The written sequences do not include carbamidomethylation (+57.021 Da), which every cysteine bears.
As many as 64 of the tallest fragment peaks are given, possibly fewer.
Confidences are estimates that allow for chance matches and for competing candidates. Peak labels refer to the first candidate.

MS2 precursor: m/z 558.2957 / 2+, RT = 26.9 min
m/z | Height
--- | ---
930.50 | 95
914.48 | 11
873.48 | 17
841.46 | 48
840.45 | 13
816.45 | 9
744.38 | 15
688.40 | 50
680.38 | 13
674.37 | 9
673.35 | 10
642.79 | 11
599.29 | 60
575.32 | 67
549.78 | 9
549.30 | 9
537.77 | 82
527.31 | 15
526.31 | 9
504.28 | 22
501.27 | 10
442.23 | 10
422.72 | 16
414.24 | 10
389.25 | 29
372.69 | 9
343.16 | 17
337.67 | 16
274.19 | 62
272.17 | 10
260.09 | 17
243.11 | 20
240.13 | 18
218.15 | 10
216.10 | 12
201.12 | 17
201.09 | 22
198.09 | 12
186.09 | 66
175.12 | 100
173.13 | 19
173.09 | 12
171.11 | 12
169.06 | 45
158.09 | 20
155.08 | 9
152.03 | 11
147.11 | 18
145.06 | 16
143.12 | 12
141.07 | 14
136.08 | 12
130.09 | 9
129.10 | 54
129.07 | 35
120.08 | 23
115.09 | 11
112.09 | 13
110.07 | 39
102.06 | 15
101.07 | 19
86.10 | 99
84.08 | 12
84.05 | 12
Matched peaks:
175.12	y1
389.25	y3
504.28	y4
575.32	y5
688.40	y6
816.45	y7
873.48	y8
930.50	y9
186.09	b2
243.11	b3
169.06	b2-NH3
158.09	a2
549.78	prec-NH3(2+)
84.05	immonium Q-NH3
86.10	immonium L/I
101.07	immonium Q
112.09	immonium R-NH3
Possible identities:
#1 GQGGQIADTLR | secure, 99%
Modified residues: none; Formula: C45H78N16O17; Calculated mass: 1114.5731 Da; Backbone bonds with an ion: 8 of 10; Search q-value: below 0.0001; Protein: Integral membrane efflux protein (FRAAL4746, Q0RGK0); Location: 491-501; Organism: Frankia alni; Measured neutral mass: 1114.577 Da; Residues the ladder does not order: G1-Q2, T9-L10

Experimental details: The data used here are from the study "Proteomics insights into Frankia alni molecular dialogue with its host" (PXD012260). The origin of the sample is Frankia alni ACN14a. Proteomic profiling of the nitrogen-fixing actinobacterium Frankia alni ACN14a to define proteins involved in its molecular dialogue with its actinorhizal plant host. Enzymatic digestion was performed using trypsin. These spectra were measured on Q Exactive.